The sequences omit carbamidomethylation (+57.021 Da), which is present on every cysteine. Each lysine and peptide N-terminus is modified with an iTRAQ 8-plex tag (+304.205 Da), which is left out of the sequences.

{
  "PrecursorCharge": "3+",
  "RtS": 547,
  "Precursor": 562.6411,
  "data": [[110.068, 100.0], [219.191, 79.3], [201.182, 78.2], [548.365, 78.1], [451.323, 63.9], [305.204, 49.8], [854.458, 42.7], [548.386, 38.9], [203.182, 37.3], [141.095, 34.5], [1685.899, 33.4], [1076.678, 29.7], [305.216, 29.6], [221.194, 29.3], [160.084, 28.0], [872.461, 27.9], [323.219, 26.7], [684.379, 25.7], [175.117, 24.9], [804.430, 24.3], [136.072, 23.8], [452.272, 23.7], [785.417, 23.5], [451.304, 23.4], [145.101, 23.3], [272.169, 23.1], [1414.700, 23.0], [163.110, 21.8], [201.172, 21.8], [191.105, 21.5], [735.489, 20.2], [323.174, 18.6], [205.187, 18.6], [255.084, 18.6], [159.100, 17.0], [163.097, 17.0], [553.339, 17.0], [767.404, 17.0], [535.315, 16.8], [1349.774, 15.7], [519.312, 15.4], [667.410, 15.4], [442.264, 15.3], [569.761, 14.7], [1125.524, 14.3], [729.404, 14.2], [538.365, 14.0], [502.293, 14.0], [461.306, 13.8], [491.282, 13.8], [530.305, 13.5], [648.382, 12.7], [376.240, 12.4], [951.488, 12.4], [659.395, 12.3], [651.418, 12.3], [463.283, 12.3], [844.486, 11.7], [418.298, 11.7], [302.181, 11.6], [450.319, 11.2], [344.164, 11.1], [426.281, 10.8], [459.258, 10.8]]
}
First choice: FTMTSHEPK (very high)
Formula: C61[13C]14H120N18[15N]2O21S | Theoretical neutral mass: 1684.9068 Da | Mass error: -3.2 ppm | Matched intensity: 23% | Cleavages seen: 6 of 8 | Precursor neutral mass: 1684.901 Da | Order not fixed by the main ion series: F1-T2, H6-E7
Marked peaks: y2 at 548.365; y1 at 451.323; b5-H2O at 854.458; intact tag at 305.216; b5 at 872.461; b3 at 684.379; b4 at 785.417; b2 at 553.339; b4-H2O at 767.404; b2-H2O at 535.315; y5-H2O²⁺ at 442.264; y3-H2O at 659.395

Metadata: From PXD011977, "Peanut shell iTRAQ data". Species: Arachis hypogaea. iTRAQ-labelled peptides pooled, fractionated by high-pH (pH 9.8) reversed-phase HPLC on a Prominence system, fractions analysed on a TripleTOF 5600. Sample conditions: run type: fraction series; material: shell; extract: high-pH reversed-phase peptide fraction; itraq channels: mixed treatment conditions. For digestion, trypsin was used. Measurements were performed with TripleTOF 5600 as the instrument.